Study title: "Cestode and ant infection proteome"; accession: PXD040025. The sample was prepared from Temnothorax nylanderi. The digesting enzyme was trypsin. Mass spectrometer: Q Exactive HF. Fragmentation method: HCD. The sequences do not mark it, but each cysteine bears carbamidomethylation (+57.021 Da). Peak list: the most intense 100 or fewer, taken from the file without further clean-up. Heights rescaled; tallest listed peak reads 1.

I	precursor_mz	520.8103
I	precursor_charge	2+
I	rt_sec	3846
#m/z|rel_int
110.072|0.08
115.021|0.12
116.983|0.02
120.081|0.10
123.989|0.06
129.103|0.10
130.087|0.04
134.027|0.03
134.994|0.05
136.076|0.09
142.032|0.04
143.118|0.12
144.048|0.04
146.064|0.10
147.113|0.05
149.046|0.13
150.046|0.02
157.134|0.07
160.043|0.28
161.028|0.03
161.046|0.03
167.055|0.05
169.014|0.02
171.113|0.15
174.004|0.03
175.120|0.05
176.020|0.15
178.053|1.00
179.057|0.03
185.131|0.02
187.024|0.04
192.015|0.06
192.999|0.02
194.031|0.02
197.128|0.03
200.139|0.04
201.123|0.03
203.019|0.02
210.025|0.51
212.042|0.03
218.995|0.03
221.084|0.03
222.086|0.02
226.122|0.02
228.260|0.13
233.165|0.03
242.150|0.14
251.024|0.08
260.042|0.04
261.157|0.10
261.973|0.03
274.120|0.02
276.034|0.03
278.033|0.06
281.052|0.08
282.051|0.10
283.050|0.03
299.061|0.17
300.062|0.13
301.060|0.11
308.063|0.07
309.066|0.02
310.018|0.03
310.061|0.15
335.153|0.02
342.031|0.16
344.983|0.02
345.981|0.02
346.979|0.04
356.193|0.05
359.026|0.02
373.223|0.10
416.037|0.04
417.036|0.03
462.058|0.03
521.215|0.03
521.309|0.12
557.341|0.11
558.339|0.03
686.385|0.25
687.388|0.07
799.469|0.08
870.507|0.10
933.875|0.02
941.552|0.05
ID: VAAIEALPTR, confident, 99%
Modified residues: none
Molecular formula: C46H81N13O14
Error: +3.3 ppm
Intensity explained: 19%
Neutral mass: 1039.606 Da
Matched peaks:
686.385  y6
171.113  b2
242.150  b3
143.118  a2
557.341  y5
870.507  y8
373.223  y3
799.469  y7
687.388  y6 13C
175.120  y1
941.552  y9
356.193  y3-NH3
558.339  y5 13C